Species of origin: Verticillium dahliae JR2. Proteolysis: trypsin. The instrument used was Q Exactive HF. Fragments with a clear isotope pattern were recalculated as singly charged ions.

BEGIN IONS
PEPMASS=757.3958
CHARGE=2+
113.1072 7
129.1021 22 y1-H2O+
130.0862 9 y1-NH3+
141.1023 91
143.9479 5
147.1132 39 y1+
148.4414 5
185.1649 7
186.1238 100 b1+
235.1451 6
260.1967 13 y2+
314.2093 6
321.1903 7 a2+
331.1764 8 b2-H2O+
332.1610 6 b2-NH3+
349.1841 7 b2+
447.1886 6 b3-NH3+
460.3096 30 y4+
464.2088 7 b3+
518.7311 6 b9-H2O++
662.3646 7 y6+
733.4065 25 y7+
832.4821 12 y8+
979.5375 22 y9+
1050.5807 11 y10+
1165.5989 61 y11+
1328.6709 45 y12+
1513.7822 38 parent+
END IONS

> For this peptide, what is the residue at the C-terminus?
Residue: lysine (K).

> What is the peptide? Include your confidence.
[+57.0215]-KYDAFVASDSLIK
Probability correct: 0.90

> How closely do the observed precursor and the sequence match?
The calculated m/z is 757.3985, so the error is -3.5 ppm.

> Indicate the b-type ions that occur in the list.
b1, b2 and b3.

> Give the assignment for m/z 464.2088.
m/z 464.2088 = b3+; the first 3 residues (KYD), charge 1+.